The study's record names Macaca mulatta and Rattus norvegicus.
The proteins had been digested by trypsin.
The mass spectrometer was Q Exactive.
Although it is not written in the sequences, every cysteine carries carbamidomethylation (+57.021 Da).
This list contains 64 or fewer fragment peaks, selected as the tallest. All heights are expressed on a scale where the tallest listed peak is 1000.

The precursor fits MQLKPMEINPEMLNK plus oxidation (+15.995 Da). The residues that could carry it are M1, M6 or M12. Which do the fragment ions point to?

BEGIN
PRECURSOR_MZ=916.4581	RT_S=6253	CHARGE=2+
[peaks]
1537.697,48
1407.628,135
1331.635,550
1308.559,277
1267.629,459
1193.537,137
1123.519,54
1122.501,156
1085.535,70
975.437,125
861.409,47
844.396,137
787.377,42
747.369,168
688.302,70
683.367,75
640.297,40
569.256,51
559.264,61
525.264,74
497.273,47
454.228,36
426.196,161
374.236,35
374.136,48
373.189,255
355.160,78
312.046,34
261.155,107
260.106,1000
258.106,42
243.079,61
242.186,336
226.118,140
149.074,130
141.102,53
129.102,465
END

It is M12, and not M6, that fits y6 at 747.369, y7 at 861.409 and b9 at 1085.535. Agreement with b2 at 260.106, b3 at 373.189 and y11 at 1331.635 is found for M12 but not for M1. The site turns out to be M12: MQLKPMEINPEM[+15.9949]LNK.

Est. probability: 0.99
Interpreted peaks:
129.102,y1-H2O
242.186,int. LK
243.079,b2-NH3
260.106,b2
261.155,y2
373.189,b3
374.136,int. PEM[+15.9949]
374.236,y3
454.228,int. EINP
683.367,y6-CH4SO
747.369,y6
861.409,y7
1085.535,b9
1267.629,y11-CH4SO
1331.635,y11
Probably mixed in: APQEVDAFMGVESGHMK/2 at m/z 916.92, with b4 426.196, b5 525.264, y5 559.264, y6 688.302, y7 787.377, y8 844.396, y9 975.437, y10 1122.501, y11 1193.537, y12 1308.559, y13 1407.628